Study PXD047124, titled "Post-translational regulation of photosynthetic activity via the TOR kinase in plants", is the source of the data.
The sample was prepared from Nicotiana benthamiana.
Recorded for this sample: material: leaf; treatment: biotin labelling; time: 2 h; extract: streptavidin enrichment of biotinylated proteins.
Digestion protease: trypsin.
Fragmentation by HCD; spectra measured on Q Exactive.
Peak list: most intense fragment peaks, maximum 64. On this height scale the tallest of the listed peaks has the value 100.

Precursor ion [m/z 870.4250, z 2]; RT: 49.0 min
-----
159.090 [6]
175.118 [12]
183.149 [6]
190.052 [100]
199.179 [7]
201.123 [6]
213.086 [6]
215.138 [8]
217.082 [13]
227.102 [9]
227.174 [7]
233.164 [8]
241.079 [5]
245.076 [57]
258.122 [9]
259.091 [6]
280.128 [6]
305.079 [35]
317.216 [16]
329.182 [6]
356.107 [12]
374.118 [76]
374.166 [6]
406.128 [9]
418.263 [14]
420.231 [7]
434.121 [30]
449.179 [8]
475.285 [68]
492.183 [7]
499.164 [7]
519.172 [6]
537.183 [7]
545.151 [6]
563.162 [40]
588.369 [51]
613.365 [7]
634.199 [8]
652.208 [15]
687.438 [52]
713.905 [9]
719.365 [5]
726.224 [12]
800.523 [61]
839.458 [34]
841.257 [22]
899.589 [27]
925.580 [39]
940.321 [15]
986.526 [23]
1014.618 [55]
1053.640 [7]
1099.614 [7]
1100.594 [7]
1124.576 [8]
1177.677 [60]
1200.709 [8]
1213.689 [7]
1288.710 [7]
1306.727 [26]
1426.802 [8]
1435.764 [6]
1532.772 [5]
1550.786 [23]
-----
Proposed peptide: (ac)-M(ox)DEEYDVIVLGTGLK
Est. probability: 99%
Precursor error: +1.1 ppm | Order taken from the database: G13-K15
Peak assignments:
* 317.216 = y3
* 418.263 = y4
* 475.285 = y5
* 588.369 = y6
* 687.438 = y7
* 800.523 = y8
* 899.589 = y9
* 1014.618 = y10
* 1177.677 = y11
* 1306.727 = y12
* 1435.764 = y13
* 1550.786 = y14
* 190.052 = b1
* 305.079 = b2
* 434.121 = b3
* 563.162 = b4
* 726.224 = b5
* 841.257 = b6
* 940.321 = b7
* 1288.710 = y12-18
* 1532.772 = y14-18
* 241.079 = b2-64
* 499.164 = b4-64
* 545.151 = b4-18
* 406.128 = a3
* 217.082 = int(DE-28)
* 245.076 = int(DE)
* 259.091 = int(EE)
* 329.182 = int(LGTG)
* 356.107 = int(DEE-18)
* 374.118 = int(DEE)
* 537.183 = int(DEEY)